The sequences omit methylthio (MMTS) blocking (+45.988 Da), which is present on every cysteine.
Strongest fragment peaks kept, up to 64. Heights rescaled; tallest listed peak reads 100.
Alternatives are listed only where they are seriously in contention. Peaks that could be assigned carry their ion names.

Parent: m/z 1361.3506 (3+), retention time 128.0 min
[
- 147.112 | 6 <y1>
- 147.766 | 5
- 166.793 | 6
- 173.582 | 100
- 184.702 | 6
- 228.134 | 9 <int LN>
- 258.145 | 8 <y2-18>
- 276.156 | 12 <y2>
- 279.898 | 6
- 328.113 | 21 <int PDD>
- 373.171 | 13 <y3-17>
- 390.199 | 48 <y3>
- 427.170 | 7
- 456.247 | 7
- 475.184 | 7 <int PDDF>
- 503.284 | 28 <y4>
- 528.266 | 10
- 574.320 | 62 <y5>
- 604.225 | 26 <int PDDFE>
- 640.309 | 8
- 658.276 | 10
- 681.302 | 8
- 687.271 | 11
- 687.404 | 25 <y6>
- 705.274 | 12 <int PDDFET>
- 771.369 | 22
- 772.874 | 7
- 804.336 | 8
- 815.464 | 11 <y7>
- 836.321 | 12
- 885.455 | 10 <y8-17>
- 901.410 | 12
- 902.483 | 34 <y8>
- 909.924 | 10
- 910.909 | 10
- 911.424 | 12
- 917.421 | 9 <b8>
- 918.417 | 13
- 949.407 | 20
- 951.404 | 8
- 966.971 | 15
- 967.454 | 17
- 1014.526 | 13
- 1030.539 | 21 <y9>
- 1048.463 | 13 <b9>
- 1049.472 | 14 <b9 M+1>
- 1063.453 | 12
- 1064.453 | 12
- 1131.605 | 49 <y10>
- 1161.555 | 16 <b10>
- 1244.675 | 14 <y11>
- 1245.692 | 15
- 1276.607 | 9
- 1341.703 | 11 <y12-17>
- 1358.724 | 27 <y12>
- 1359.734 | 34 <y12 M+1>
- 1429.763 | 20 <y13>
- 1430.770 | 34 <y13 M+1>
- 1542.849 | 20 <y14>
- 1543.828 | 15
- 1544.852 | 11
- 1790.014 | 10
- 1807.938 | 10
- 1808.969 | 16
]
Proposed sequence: IVPDDFETMLNSNIN(+0.98)DLLMVTYLANLTQSQIALNEK (outside chance, 15%) / IVPDDFETMLNSN(+0.98)INDLLMVTYLANLTQSQIALNEK (outside chance, 15%) / IVPDDFETMLNSNINDLLMVTYLANLTQSQIALNEK picked at isotope +1 (outside chance, 15%) / IVPDDFETMLN(+0.98)SNINDLLMVTYLANLTQSQIALNEK (outside chance, 10%)
Precursor neutral mass: 4081.030 Da

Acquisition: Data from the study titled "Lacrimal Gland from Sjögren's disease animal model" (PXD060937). The material is from Mus musculus. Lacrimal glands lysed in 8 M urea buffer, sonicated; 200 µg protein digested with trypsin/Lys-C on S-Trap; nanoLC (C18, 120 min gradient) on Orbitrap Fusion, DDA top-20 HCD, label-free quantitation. The sample: material: lacrimal gland; strain: NOR/LtJ (NOD-derived); health: Sjögren's disease model (dry eye); time: 38 weeks of age; extract: urea lysate, S-Trap tryptic digest. Enzymatic digestion was performed using trypsin. The instrument in this experiment was Orbitrap Fusion ETD; ions were fragmented by HCD.